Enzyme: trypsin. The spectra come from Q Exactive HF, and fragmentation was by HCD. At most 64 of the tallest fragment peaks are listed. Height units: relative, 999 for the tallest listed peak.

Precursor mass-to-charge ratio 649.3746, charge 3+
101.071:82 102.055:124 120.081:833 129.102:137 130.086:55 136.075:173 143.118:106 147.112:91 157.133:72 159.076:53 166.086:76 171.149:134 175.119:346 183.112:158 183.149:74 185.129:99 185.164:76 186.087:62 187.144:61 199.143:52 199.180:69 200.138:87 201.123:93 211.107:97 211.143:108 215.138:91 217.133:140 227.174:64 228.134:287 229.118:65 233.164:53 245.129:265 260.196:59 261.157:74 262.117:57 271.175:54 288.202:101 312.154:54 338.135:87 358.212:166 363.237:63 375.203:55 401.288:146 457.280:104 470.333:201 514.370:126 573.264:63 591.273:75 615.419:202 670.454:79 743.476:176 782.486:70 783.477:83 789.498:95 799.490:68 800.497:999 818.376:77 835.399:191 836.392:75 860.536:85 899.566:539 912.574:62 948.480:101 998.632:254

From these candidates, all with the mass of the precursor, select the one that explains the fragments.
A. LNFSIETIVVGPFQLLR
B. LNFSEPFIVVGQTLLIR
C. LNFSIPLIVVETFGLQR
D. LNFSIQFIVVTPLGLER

Chosen: B (LNFSEPFIVVGQTLLIR). Series b and y, matched ions: 5 for A, 14 for B, 3 for C and 3 for D.

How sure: 99%
Ions assigned: 101.071 is imm(Q), 102.055 is imm(E), 120.081 is imm(F), 171.149 is VV-CO internal, 175.119 is y1, 186.087 is GQ internal, 187.144 is TL-CO internal, 199.143 is VV internal, 199.180 is LL-CO internal, 200.138 is a2, 211.107 is b2-NH3, 215.138 is TL internal, 217.133 is PF-CO internal, 227.174 is LL internal, 228.134 is b2, 233.164 is FI-CO internal, 245.129 is PF internal, 261.157 is FI internal, 262.117 is NF internal, 271.175 is y2-NH3, 288.202 is y2, 358.212 is PFI internal, 363.237 is y6-H2O(2+), 375.203 is b3, 401.288 is y3, 457.280 is PFIV internal, 514.370 is y4, 573.264 is b5-H2O, 591.273 is b5, 615.419 is y5, 743.476 is y6, 782.486 is y7-H2O, 783.477 is y7-NH3, 800.497 is y7, 818.376 is b7-NH3, 835.399 is b7, 899.566 is y8, 948.480 is b8, 998.632 is y9